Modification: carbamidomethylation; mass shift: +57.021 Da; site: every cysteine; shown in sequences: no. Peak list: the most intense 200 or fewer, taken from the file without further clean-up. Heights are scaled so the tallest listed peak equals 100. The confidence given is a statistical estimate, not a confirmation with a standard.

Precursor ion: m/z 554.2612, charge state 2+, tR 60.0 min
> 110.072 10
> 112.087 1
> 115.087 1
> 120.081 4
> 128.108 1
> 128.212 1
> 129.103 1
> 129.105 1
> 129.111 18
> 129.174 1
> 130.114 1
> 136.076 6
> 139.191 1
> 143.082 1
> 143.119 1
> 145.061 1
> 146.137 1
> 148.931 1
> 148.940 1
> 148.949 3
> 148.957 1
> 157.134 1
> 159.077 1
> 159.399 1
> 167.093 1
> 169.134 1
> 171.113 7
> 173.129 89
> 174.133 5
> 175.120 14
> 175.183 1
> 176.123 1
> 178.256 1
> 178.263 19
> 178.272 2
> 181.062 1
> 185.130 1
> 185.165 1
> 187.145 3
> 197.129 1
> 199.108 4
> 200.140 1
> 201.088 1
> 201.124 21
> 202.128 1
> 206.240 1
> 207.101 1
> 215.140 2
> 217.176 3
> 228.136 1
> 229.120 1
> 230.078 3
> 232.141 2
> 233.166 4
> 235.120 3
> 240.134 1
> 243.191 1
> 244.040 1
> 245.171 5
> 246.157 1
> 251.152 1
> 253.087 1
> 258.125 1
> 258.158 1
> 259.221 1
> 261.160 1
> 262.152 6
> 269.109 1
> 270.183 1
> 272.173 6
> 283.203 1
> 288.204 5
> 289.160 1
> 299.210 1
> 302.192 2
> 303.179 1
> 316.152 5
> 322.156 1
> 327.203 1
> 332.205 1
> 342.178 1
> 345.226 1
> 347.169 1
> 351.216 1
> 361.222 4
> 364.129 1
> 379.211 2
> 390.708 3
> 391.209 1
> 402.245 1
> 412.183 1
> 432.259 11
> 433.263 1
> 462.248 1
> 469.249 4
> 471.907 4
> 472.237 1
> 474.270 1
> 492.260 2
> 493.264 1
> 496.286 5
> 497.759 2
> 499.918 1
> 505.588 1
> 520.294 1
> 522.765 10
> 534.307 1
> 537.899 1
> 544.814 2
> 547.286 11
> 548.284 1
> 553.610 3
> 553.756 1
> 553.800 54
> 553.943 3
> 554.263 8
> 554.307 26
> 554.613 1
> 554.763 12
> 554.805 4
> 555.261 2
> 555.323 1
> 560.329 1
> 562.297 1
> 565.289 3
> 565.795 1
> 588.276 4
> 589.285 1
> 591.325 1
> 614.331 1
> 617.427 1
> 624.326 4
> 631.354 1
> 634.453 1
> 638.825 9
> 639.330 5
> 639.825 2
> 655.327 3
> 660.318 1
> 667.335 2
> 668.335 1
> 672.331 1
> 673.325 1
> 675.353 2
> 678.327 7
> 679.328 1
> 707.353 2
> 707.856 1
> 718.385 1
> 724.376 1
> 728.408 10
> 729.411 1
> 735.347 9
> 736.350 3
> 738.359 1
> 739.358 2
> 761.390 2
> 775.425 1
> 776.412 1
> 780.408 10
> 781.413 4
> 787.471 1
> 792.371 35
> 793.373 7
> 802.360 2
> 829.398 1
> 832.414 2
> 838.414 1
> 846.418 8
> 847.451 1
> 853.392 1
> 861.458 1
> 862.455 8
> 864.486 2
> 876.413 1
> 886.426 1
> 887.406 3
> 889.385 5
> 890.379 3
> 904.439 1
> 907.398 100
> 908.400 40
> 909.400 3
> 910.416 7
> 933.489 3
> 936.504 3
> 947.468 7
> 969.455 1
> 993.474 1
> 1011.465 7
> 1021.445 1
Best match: SIDGGMDAVSR [0.99]
Modified residues: none; Calculated monoisotopic mass: 1106.5026 Da; Precursor mass error: +4.7 ppm; Matched intensity: 47%; Backbone bonds with an ion: 9 of 10; From protein: Hypothetical conserved protein (RHE_PE00129, Q2K0C2); Neutral mass: 1106.508 Da
Peak assignments:
* 112.087 = immonium R-NH3
* 143.119 = int(AV-CO)
* 171.113 = int(AV)
* 173.129 = a2
* 174.133 = a2 13C
* 175.120 = y1
* 176.123 = y1 13C
* 201.124 = b2
* 202.128 = b2 13C
* 229.120 = int(ID)
* 230.078 = int(DGG)
* 262.152 = y2
* 316.152 = b3
* 361.222 = y3
* 412.183 = b5-H2O
* 432.259 = y4
* 433.263 = y4 13C
* 547.286 = y5
* 548.284 = y5 13C
* 554.263 = p++
* 660.318 = y6-H2O
* 678.327 = y6
* 679.328 = y6 13C
* 735.347 = y7
* 736.350 = y7 13C
* 792.371 = y8
* 793.373 = y8 13C
* 889.385 = y9-H2O
* 907.398 = y9
* 908.400 = y9 13C
* 909.400 = y9 13C2

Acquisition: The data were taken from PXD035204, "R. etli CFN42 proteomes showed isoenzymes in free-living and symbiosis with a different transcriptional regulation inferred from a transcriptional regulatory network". The analysed material came from Rhizobium etli CFN 42. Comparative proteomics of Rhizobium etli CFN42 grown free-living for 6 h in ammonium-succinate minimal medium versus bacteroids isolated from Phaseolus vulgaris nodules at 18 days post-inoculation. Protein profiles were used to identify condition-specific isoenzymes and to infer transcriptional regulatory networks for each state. Sample conditions: strain: CFN42; material: bacteroids from root nodules; setting: symbiosis with Phaseolus vulgaris; time: 18 days post-inoculation. The protease here was trypsin. Data were collected with HCD fragmentation on LTQ.